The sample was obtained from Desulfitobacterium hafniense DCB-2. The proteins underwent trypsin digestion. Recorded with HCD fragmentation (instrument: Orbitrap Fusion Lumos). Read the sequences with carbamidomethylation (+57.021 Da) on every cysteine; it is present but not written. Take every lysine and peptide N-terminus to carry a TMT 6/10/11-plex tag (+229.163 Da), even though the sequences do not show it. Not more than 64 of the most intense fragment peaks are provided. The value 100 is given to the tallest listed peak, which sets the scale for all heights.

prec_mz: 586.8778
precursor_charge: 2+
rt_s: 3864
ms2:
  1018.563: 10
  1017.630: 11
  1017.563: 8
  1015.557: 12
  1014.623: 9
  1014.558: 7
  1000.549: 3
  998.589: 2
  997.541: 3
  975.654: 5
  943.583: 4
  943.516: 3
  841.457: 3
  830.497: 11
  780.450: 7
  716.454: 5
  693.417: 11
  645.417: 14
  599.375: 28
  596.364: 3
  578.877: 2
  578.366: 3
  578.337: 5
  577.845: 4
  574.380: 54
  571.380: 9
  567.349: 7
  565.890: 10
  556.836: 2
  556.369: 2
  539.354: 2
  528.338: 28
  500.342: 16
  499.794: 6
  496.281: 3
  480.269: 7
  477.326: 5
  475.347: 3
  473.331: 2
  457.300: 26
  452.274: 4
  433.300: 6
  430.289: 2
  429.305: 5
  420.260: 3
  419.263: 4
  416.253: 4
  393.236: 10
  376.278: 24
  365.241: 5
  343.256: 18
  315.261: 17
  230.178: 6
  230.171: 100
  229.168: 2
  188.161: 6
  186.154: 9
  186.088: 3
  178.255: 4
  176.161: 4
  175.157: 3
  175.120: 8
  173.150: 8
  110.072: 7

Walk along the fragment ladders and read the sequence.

The precursor ion at m/z 586.8778 carries charge 2+, so its neutral mass is 1171.741 Da.

We read the y series from the C-terminus, starting from water plus a proton (19.018):
y1 376.278: +357.260 = K(+229.16)
y2 477.326: +101.048 = T
y3 574.380: +97.054 = P
y4 645.417: +71.037 = A
y5 716.454: +71.037 = A
y6 830.497: +114.043 = N
Remaining mass between the last y ion and MH+: 342.25 = L/I with the terminal +229.16

b-ion series, N-terminus onward, starting at 1.007 (a proton):
b1 343.256: +342.249 = L/I with the terminal +229.16
b2 457.300: +114.044 = N
b3 528.338: +71.038 = A
b4 599.375: +71.037 = A
Last b ion to whole peptide (MH+, less water): 555.36 = an unassigned stretch

Matched peptide: LNAAPTK. Calculated mass: 1171.733 Da. These steps cannot tell L from I.

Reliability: 99%
Assigned peaks:
186.088	internal NA
230.171	tag ion
315.261	a1
343.256	b1
376.278	y1
429.305	a2
457.300	b2
477.326	y2
500.342	a3
528.338	b3
556.369	y3-H2O
571.380	a4
574.380	y3
578.366	p-NH3 2+
599.375	b4
645.417	y4
716.454	y5
780.450	b6-NH3
830.497	y6